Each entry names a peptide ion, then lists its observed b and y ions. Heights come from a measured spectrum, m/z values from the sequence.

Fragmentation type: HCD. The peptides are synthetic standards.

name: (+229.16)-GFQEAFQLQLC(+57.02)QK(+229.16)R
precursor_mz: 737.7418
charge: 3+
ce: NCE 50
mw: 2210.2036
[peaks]
[175.12,330] (y1)
[287.19,579] (b1)
[434.26,490] (b2)
[532.38,30] (y2)
[562.32,609] (b3)
[660.44,20] (y3)
[691.36,999] (b4)
[762.40,549] (b5)
[820.47,30] (y4)
[909.47,140] (b6)
[933.55,30] (y5)
[1037.53,90] (b7)
[1061.61,30] (y6)
[1150.61,20] (b8)
[1174.69,30] (y7)

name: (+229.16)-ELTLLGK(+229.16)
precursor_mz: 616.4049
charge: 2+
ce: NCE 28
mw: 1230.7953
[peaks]
[359.21,809] (b1)
[376.28,200] (y1)
[433.30,999] (y2)
[472.30,559] (b2)
[546.38,679] (y3)
[573.34,599] (b3)
[659.47,430] (y4)
[686.43,569] (b4)
[760.51,539] (y5)
[799.51,509] (b5)
[856.53,80] (b6)
[873.60,400] (y6)

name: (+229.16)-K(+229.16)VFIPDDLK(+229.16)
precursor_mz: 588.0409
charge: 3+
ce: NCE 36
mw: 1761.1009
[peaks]
[294.22,90] (b1++)
[343.75,230] (b2++)
[376.28,150] (y1)
[408.74,140] (y5++)
[417.29,999] (b3++)
[473.83,519] (b4++)
[489.36,270] (y2)
[579.87,110] (b6++)
[587.43,40] (b1)
[604.39,220] (y3)
[637.38,180] (b7++)
[686.50,60] (b2)
[693.92,20] (b8++)
[719.41,150] (y4)
[816.47,779] (y5)
[833.56,160] (b3)
[929.55,80] (y6)
[946.65,120] (b4)
[1076.62,40] (y7)
[1158.73,10] (b6)
[1175.69,30] (y8)
[1273.76,20] (b7)

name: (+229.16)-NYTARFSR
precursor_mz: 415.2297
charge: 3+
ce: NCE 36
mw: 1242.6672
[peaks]
[175.12,450] (y1)
[262.15,180] (y2)
[318.68,180] (y5++)
[344.21,999] (b1)
[369.21,50] (y6++)
[409.22,709] (y3)
[418.23,120] (b5++)
[450.74,150] (y7++)
[507.28,639] (b2)
[535.29,170] (b7++)
[608.32,250] (b3)
[679.36,90] (b4)

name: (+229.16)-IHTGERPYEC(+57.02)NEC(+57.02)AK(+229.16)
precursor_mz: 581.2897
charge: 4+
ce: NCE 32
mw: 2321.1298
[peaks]
[224.16,20] (y2++)
[240.66,50] (b2++)
[291.18,50] (b3++)
[304.18,70] (y3++)
[319.69,20] (b4++)
[343.25,90] (b1)
[376.28,719] (y1)
[384.22,20] (b5++)
[438.23,50] (b9+++)
[447.31,999] (y2)
[462.27,100] (b6++)
[480.31,70] (b2)
[491.58,90] (b10+++)
[529.59,120] (b11+++)
[572.61,220] (b12+++)
[592.32,100] (b8++)
[607.34,649] (y3)
[656.85,450] (b9++)
[736.39,100] (y4)
[736.86,350] (b10++)
[793.88,549] (b11++)
[858.40,410] (b12++)
[938.42,20] (b13++)

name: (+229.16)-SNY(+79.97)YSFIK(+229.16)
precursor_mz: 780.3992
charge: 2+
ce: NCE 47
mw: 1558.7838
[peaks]
[317.20,609] (b1)
[376.28,889] (y1)
[431.25,999] (b2)
[489.36,350] (y2)
[636.43,140] (y3)
[674.27,400] (b3)
[723.46,140] (y4)
[837.34,140] (b4)
[886.52,80] (y5)
[924.37,120] (b5)
[1071.44,70] (b6)

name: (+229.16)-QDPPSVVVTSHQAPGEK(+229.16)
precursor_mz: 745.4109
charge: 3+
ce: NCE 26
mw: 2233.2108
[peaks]
[330.20,36] (y4++)
[358.23,54] (b1)
[376.28,107] (y1)
[473.26,553] (b2)
[498.28,196] (y7++)
[505.32,36] (y2)
[541.79,71] (y8++)
[562.34,18] (y3)
[592.32,89] (y9++)
[641.85,36] (y10++)
[659.39,963] (y4)
[688.87,143] (b11++)
[730.43,606] (y5)
[752.90,820] (b12++)
[788.42,999] (b13++)
[836.95,18] (b14++)
[853.46,107] (b6)
[858.49,196] (y6)
[881.49,660] (y15++)
[929.98,54] (b16++)
[939.00,36] (y16++)
[952.53,107] (b7)
[995.55,89] (y7)
[1051.60,71] (b8)
[1082.58,54] (y8)
[1152.65,54] (b9)
[1183.63,71] (y9)
[1239.68,125] (b10)
[1282.70,18] (y10)

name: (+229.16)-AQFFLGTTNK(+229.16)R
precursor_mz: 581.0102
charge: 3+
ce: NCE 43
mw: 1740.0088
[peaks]
[175.12,435] (y1)
[266.69,59] (y2++)
[301.21,529] (b1)
[323.71,35] (y3++)
[374.24,59] (y4++)
[424.76,35] (y5++)
[429.27,964] (b2)
[453.27,71] (y6++)
[509.81,71] (y7++)
[532.38,12] (y2)
[576.33,999] (b3)
[583.35,82] (y8++)
[646.42,24] (y3)
[656.88,82] (y9++)
[720.91,82] (y10++)
[723.40,494] (b4)
[747.47,47] (y4)
[836.49,118] (b5)
[848.52,35] (y5)
[893.51,82] (b6)
[905.54,235] (y6)
[994.56,35] (b7)
[1018.62,153] (y7)
[1165.69,94] (y8)
[1209.65,24] (b9)
[1312.76,47] (y9)

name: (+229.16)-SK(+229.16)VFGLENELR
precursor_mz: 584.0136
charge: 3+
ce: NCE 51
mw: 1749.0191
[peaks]
[175.12,999] (y1)
[288.20,659] (y2)
[317.20,230] (b1)
[337.73,200] (b2++)
[387.27,230] (b3++)
[417.25,50] (y3)
[460.80,310] (b4++)
[489.31,549] (b5++)
[531.29,150] (y4)
[545.85,110] (b6++)
[610.38,70] (b7++)
[660.33,50] (y5)
[667.40,30] (b8++)
[674.46,80] (b2)
[773.42,20] (y6)
[773.53,30] (b3)
[830.44,90] (y7)
[920.60,20] (b4)
[977.51,50] (y8)
[977.62,30] (b5)
[1076.57,40] (y9)
[1090.70,10] (b6)